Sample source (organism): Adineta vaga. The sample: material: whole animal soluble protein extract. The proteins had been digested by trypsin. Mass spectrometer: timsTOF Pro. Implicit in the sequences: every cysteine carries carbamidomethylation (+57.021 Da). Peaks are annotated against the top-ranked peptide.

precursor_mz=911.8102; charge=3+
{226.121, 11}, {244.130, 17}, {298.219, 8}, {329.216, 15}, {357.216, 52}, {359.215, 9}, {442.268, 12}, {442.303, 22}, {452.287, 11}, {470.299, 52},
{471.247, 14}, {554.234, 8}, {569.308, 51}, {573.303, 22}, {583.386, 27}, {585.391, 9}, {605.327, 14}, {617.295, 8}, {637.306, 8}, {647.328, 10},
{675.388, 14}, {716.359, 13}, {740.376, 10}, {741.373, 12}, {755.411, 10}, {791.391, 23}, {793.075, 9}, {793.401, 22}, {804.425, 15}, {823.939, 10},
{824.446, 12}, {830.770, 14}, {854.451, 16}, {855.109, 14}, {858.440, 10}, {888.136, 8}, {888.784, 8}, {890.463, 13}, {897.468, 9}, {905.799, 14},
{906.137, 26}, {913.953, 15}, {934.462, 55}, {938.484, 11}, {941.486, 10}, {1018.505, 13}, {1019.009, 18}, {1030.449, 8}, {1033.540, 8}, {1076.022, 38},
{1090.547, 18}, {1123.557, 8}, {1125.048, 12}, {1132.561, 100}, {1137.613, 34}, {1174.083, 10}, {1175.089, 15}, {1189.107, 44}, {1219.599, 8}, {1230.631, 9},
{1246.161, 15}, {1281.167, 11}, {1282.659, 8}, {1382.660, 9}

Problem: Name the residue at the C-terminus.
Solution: Lysine, symbol K.

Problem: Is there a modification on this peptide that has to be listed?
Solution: No, there is none to report.

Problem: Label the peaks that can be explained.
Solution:
b3-H2O 226.12
b3 244.13
b4 357.22
a5 442.30
b5-H2O 452.29
b5 470.30
y8^2 471.25
y10^2 569.31
b6 583.39
y6 675.39
b15-H2O^2 740.38
y14^2 755.41
y7 804.43
y15^2 823.94
y15^2 iso1 824.45
y23^3 830.77
y24^3 854.45
b8 858.44
p-H2O^3 905.80
p-NH3^3 906.14
y18^2 938.48
y8 941.49
y19^2 1018.51
y19^2 iso1 1019.01
y20^2 1076.02
y21-H2O^2 1123.56
y21^2 1132.56
y10 1137.61
y22^2 1189.11
y24^2 1281.17

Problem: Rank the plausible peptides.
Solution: ATALILDCGATHTTAVPVHEGMVLQK
Certainty: confident, 99%